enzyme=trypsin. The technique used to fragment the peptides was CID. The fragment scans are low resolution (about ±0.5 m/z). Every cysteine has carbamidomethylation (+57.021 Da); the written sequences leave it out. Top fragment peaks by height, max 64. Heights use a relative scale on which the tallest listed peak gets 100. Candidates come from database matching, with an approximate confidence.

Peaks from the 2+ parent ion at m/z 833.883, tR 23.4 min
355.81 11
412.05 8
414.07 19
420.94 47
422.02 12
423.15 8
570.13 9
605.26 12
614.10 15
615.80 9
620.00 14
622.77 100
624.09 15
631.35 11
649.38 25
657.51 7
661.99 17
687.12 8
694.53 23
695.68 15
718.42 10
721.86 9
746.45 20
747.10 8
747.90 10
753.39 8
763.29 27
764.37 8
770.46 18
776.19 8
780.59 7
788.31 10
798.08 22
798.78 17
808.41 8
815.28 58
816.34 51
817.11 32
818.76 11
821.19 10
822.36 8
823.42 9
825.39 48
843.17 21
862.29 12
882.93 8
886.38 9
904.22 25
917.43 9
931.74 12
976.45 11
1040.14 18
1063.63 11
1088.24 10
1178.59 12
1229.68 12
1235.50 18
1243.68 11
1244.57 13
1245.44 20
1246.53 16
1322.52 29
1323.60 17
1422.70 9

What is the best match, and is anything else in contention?
SSGISGDSNVNGGTSATR
Conf.: secure

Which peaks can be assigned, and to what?
y7 at 649.38; y8 at 763.29; y9 at 862.29; y10 at 976.45; y12 at 1178.59; y13 at 1235.50; y14 at 1322.52; y14 2+ at 661.99; y15 2+ at 718.42; b10 at 904.22; b5-H2O at 414.07; b9-NH3 at 788.31; b10-H2O at 886.38; y8 isotope at 764.37; y14 isotope at 1323.60